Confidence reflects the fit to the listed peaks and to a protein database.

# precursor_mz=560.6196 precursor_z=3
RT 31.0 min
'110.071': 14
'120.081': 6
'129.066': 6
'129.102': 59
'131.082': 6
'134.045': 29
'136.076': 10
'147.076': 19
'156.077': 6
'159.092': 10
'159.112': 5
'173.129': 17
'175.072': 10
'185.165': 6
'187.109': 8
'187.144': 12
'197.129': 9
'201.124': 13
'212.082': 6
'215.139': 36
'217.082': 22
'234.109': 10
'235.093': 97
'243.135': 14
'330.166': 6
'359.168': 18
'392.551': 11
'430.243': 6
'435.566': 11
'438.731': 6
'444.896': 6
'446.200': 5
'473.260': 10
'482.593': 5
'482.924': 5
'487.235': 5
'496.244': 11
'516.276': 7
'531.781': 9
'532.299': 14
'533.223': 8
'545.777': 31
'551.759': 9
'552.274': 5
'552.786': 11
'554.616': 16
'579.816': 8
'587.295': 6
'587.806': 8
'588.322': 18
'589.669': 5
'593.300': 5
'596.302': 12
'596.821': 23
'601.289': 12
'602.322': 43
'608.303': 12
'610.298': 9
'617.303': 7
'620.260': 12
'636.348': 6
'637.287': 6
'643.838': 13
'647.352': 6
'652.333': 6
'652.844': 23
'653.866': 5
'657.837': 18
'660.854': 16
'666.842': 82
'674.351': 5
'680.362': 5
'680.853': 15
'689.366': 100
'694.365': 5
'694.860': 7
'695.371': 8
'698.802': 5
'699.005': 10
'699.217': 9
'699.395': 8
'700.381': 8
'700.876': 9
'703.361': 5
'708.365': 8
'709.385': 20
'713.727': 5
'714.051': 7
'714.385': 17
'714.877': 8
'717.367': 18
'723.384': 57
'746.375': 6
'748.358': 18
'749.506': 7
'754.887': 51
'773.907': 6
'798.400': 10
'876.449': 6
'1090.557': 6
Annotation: {"y1+ +D": 134.045, "y2+ +T": 235.093, "y6+": 689.366, "b3+ +RSD": 359.168, "b4+ +S": 446.200, "b6+ +SS": 620.260, "b7+ +K": 748.358, "b8+ +K": 876.449, "b8++": 438.731, "b9++ +D": 496.244, "b10+ +V": 1090.557, "b10++": 545.777, "b11++ +I": 602.322, "b12++ +E": 666.842, "b13++ +L": 723.384, "b14++ +T": 773.907, "y2-H2O+": 217.082, "y3-H2O+": 330.166, "b9-H2O++": 487.235, "b12-H2O++": 657.837, "b13-H2O++": 714.385, "b13-NH3++": 714.877, "precursor-H2O+++": 554.616, "SS-CO internal": 147.076, "SS internal": 175.072, "LT-CO internal": 187.144, "LT-H2O internal": 197.129, "LT internal": 215.139, "IE internal": 243.135}
ID: RSDSSSKKDVIELTD [99%]
PTMs: none | Error: -0.2 ppm | Matched intensity: 49% | Taxon: Homo sapiens | Neutral mass: 1678.837 Da

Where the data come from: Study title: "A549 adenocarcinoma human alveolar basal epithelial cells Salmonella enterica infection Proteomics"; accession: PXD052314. Species in the dataset: Escherichia coli and Homo sapiens. No protease was added before measurement. Spectra were acquired by HCD fragmentation; the instrument was Orbitrap Exploris 480.